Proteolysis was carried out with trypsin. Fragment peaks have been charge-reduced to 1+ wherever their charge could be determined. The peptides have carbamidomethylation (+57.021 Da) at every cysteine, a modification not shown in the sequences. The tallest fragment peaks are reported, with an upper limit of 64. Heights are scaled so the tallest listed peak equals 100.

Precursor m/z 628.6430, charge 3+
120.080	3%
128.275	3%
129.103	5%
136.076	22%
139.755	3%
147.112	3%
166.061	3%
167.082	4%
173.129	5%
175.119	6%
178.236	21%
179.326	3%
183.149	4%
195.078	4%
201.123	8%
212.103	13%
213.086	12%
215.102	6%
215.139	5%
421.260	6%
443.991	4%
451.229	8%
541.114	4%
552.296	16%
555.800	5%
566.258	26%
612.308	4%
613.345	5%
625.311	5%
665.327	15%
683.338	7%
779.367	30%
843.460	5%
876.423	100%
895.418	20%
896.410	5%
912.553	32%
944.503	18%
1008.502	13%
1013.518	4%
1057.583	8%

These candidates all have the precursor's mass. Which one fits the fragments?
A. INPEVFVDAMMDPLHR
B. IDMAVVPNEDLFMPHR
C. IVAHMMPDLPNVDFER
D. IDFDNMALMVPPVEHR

C fits best. Matched ions (b and y): 1 for A, 1 for B, 11 for C and 1 for D.

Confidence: 99%
Labelled peaks: y1 (175.119), y3 (451.229), y4 (566.258), y5 (665.327), y6 (779.367), y7 (876.423), b4 (421.260), b5 (552.296), b6 (683.338), b8 (895.418), b9 (1008.502), PN internal (212.103), PD internal (213.086), VD internal (215.102), imm. F (120.080)